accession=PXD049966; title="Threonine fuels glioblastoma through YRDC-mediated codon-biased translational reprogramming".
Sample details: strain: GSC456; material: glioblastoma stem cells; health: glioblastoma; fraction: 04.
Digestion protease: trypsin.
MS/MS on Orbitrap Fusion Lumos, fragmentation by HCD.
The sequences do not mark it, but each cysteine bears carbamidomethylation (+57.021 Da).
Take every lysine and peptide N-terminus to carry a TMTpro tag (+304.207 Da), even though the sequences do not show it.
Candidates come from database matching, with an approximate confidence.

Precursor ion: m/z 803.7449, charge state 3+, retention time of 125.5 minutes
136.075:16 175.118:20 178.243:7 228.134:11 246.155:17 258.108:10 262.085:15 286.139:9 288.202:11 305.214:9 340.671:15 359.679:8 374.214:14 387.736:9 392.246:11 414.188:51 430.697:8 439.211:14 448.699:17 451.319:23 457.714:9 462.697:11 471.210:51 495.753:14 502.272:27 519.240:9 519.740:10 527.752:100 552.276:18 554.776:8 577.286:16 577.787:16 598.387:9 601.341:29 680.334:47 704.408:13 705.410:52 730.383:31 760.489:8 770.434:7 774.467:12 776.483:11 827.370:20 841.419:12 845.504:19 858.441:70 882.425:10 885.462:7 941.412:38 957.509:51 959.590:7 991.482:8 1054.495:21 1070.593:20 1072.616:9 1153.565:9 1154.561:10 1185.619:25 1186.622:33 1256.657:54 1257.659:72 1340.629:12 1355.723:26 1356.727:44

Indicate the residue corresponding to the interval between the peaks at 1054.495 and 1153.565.
They sit 99.070 apart, and that matches valine (V) (residue mass 99.068).

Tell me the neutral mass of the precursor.
2408.213 Da, which is the difference m/z − 1.00728 multiplied by 3.

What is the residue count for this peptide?
It has 18 residues.

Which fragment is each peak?
175.118 -> y1 | 246.155 -> y2 | 374.214 -> y3 | 502.272 -> y4 | 601.341 -> y5 | 730.383 -> y6 | 858.441 -> y7 | 957.509 -> y8 | 1070.593 -> y9 | 1185.619 -> y10 | 1256.657 -> y11 | 1355.723 -> y12 | 392.246 -> b1 | 552.276 -> b2 | 680.334 -> b3 | 827.370 -> b4 | 941.412 -> b5 | 1054.495 -> b6 | 1153.565 -> b7 | 841.419 -> y7-NH3 | 228.134 -> internal NL | 258.108 -> internal QE | 262.085 -> internal M[Oxidation]N | 286.139 -> internal VAD | 305.214 -> cleaved tag | 1154.561 -> b7 isotope | 1186.622 -> y10 isotope | 1257.659 -> y11 isotope

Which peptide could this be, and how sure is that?
* SCQM[Oxidation]NLVADLVQEVQQAR: near certain, 99%